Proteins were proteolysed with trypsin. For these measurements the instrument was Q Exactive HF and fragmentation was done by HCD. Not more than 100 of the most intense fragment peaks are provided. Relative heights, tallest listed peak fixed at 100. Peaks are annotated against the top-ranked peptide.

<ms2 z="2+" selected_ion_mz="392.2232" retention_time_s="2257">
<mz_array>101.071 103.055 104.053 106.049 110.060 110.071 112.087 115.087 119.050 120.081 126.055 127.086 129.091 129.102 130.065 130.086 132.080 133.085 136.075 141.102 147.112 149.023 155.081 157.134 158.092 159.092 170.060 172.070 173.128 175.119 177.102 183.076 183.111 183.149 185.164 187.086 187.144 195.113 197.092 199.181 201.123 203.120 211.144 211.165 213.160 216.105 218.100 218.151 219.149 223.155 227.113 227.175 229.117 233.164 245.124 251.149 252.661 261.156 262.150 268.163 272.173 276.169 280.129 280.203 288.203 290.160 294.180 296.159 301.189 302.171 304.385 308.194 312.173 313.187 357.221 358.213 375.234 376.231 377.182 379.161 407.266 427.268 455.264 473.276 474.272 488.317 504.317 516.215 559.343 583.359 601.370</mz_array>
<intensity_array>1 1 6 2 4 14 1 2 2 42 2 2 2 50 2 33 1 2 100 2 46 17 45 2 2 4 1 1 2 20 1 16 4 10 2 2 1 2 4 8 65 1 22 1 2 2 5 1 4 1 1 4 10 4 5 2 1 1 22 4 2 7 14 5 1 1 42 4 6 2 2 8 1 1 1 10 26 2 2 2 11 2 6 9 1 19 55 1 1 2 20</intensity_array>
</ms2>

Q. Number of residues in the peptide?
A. 7 amino acid residues.

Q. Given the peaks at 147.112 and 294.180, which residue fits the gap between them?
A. The match is phenylalanine (F): gap 147.068, residue mass 147.068.

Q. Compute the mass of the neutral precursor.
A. The expression (m/z − 1.00728) × 2 evaluates to 782.432 Da.

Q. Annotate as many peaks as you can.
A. 147.112 = y1+; 294.180 = y2+; 407.266 = y3+; 504.317 = y4+; 252.661 = y4++; 601.370 = y5+; 301.189 = y5++; 183.076 = b2+; 280.129 = b3+; 377.182 = b4+; 129.102 = y1-H2O+; 130.086 = y1-NH3+; 276.169 = y2-H2O+; 155.081 = a2+; 308.194 = int(PPL); 358.213 = int(PLF); 455.264 = int(PPLF); 101.071 = Q immonium; 120.081 = F immonium

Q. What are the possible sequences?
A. (-17.03)-QAPPLFK (95%)